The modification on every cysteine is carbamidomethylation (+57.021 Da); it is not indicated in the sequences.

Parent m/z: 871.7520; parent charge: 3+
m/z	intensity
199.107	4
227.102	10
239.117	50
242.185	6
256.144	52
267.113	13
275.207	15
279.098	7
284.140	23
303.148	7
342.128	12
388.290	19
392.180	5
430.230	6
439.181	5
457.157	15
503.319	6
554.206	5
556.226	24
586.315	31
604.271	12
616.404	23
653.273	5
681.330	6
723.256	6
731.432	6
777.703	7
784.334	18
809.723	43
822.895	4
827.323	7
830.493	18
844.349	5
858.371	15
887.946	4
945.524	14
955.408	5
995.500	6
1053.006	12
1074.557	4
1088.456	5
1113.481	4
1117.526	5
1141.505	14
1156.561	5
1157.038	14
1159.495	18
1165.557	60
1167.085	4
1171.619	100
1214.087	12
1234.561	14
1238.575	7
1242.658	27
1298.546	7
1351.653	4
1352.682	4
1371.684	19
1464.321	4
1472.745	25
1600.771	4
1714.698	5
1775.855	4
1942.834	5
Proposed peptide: WPPEDDVCK(me)TEAPEDVDLDLKK
Estimated confidence: 75%
Alternatives: WPPED(me)DVCKTEAPEDVDLDLKK (confidence 5%); WPPEDD(me)VCKTEAPEDVDLDLKK (confidence 5%)
The peaks do not settle the modification site.
Taxon: Mus musculus
Peaks accounted for for the leading candidate: {"275.207": "y2", "388.290": "y3", "503.319": "y4", "616.404": "y5", "731.432": "y6", "830.493": "y7", "945.524": "y8", "1074.557": "y9", "1171.619": "y10", "586.315": "y10²⁺", "1242.658": "y11", "1371.684": "y12", "1472.745": "y13", "887.946": "y15²⁺", "1165.557": "y20²⁺", "1214.087": "y21²⁺", "809.723": "y21³⁺", "284.140": "b2", "1141.505": "b9", "1113.481": "b19²⁺", "1156.561": "y20-H2O²⁺", "1157.038": "y20-NH3²⁺", "256.144": "a2", "199.107": "internal PE-CO", "227.102": "internal PE", "242.185": "internal LK", "303.148": "internal CK(me)", "342.128": "internal PED", "439.181": "internal PPED", "457.157": "internal PEDD", "554.206": "internal PPEDD", "556.226": "internal PEDDV", "653.273": "internal PPEDDV"}

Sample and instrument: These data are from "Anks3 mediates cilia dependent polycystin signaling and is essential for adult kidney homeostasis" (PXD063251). Species: Mus musculus. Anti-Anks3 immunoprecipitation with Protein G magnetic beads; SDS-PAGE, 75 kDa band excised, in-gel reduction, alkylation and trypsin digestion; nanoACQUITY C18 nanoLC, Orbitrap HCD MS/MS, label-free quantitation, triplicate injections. Sample details: strain: Pkd1 flox/flox; Pax8rtTA; TetOCre; material: primary kidney cell culture; extract: anti-Anks3 immunoprecipitate, 75 kDa gel band. Proteolytic enzyme: trypsin. The instrument was Q Exactive Plus.